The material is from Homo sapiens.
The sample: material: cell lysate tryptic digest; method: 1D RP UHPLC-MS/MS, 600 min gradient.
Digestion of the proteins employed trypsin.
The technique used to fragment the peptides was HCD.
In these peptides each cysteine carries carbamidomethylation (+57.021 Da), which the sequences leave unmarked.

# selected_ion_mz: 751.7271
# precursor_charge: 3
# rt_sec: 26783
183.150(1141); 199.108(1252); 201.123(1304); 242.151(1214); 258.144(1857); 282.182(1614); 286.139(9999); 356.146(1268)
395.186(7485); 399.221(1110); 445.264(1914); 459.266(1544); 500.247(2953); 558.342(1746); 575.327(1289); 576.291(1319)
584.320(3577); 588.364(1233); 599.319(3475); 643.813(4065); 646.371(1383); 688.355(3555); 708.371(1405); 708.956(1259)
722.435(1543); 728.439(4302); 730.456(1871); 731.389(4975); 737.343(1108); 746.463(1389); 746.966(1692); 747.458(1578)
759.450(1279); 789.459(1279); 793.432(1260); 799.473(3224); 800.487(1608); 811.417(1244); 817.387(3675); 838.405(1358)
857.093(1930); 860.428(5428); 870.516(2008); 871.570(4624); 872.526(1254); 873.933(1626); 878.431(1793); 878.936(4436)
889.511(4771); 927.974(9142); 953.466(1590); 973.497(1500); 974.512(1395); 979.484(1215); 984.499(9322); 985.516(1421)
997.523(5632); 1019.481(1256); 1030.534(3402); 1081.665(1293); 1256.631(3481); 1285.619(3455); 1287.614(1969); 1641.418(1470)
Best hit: N[Deamidated]GLLVIRDDPEGLEFPWGPK
Posterior probability: 90%
Modifications: deamidation on N1; Chemical formula: C104H157N25O31; Precursor error: +5.2 ppm; Explained intensity: 40%; Protein's organism: Homo sapiens; Stretches of unproven order: N1-L3, I6-D9, P10-E11, P16-K20
Annotated peaks: b_3 286.139, y_17^2 984.499, y_16^2 927.974, b_9 997.523, y_7 860.428, y_6 731.389, y_5 584.320, b_13-18^2 688.355, y_11 1256.631, y_9 1030.534, internal IRDD 500.247, a_3 258.144, y_15^2 878.431, y_8 973.497, b_4 399.221